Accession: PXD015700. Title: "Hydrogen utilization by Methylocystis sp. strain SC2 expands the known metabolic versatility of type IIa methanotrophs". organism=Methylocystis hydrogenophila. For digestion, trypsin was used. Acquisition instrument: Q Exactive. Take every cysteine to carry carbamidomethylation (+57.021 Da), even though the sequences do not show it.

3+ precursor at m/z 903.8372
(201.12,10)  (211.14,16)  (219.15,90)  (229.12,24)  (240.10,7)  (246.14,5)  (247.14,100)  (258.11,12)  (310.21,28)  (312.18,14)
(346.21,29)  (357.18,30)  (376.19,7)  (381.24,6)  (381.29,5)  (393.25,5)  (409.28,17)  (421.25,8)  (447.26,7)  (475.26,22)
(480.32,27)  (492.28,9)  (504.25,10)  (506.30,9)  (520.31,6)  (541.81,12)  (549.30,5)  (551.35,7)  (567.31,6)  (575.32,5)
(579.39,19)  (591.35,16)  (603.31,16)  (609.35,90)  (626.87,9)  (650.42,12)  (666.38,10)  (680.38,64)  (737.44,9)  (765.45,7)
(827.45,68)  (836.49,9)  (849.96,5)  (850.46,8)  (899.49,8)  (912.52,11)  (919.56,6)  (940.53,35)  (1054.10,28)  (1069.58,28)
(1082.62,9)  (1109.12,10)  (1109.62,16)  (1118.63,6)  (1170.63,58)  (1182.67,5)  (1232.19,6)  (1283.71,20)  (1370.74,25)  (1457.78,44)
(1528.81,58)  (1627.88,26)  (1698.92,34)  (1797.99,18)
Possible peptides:
- FVVEQPLVVAVASSLTELFAPSIHR - 99%
Molecular formula: C126H201N31O35
Precursor mass error: -0.1 ppm
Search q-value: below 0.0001
Observed mass: 2708.490 Da
Residues the ladder does not order: F1-V2, P6-V8, P21-I23, H24-R25
Assigned peaks: [(312.18, "y2 +HR"), (609.35, "y5 +PSI"), (680.38, "y6 +A"), (827.45, "y7 +F"), (940.53, "y8 +L"), (1069.58, "y9 +E"), (1170.63, "y10 +T"), (1283.71, "y11 +L"), (1370.74, "y12 +S"), (1457.78, "y13 +S"), (1528.81, "y14 +A"), (1627.88, "y15 +V"), (1698.92, "y16 +A"), (849.96, "y16 2+"), (1797.99, "y17 +V"), (899.49, "y17 2+"), (1054.10, "y20 2+ +PLV"), (1232.19, "y23 2+ +VEQ"), (247.14, "b2 +FV"), (346.21, "b3 +V"), (475.26, "b4 +E"), (603.31, "b5 +Q"), (912.52, "b8 +PLV"), (1082.62, "b10 +VA"), (1109.12, "y21-H2O 2+"), (1109.62, "y21-NH3 2+"), (219.15, "a2"), (447.26, "a4"), (201.12, "internal SL"), (211.14, "internal PL"), (229.12, "internal VE"), (240.10, "internal EQ-H2O"), (258.11, "internal EQ"), (310.21, "internal PLV"), (357.18, "internal VEQ"), (409.28, "internal PLVV"), (480.32, "internal PLVVA"), (579.39, "internal PLVVAV"), (850.46, "y16 2+ isotope")]